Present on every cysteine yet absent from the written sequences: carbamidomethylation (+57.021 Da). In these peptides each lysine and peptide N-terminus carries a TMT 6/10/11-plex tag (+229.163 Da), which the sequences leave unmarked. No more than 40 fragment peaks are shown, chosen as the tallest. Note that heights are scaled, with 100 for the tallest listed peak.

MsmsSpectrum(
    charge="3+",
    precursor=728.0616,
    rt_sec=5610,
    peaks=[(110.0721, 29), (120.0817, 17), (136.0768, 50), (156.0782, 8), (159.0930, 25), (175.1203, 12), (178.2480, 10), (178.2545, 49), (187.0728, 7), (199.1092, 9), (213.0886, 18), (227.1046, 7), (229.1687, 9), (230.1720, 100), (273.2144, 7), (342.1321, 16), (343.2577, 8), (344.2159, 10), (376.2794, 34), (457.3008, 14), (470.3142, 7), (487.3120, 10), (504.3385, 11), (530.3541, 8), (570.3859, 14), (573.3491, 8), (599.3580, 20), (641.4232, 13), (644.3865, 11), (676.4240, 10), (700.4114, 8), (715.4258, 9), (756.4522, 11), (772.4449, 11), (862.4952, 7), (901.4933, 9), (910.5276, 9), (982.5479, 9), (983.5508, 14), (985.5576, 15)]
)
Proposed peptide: LTEAAGEGQWSFTAQK
How sure: 0.99
PTMs: only the fixed ones; Monoisotopic mass: 2181.1472 Da; Explained intensity: 42%; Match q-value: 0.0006; Organism: Desulfitobacterium hafniense; Neutral mass: 2181.163 Da; Residues whose order the peaks leave open: T2-E3, G8-W10, S11-F12, T13-A14
Annotation:
120.0817  Imm-F
159.0930  Imm-W
230.1720  whole tag
343.2577  b1
376.2794  y1
487.3120  y2-NH3
504.3385  y2
573.3491  b3
644.3865  b4
676.4240  y4
715.4258  b5
772.4449  b6
901.4933  b7
910.5276  y6

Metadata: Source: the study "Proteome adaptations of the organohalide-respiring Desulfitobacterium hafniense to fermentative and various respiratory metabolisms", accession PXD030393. Source species: Desulfitobacterium hafniense DCB-2. The sample: strain: DCB-2; material: cells; extract: OFF-Gel peptide fraction; fraction: 01. The protease used was trypsin. Data were collected with HCD fragmentation on Orbitrap Fusion Lumos.